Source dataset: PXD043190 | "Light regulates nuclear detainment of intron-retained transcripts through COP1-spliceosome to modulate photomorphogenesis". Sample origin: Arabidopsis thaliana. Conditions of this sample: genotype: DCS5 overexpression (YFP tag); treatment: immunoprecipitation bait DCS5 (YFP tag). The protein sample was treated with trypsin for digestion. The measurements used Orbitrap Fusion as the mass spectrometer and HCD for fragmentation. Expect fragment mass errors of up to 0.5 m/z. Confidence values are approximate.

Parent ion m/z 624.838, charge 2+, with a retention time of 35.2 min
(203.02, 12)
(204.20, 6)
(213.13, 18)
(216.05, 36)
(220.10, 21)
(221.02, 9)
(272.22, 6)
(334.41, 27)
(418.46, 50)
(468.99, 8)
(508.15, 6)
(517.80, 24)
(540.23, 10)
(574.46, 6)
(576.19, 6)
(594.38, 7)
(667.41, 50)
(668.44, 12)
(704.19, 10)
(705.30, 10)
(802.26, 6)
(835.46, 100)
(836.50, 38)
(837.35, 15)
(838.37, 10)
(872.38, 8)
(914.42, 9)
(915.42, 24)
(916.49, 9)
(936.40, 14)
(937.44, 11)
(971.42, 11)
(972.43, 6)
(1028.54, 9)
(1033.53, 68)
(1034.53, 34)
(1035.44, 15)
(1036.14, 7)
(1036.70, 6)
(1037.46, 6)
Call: SQPTPAPGQLPR
Estimated probability: 75%
Observed mass: 1247.661 Da
Fragment ions:
| m/z | ion |
|---|---|
| 272.22 | y2 +PR |
| 667.41 | y6 |
| 334.41 | y6++ |
| 835.46 | y8 +PA |
| 418.46 | y8++ |
| 936.40 | y9 +T |
| 468.99 | y9++ |
| 1033.53 | y10 +P |
| 216.05 | b2 +SQ |
| 508.15 | y10-H2O++ |
| 668.44 | y6 M+1 |
| 836.50 | y8 M+1 |
| 1034.53 | y10 M+1 |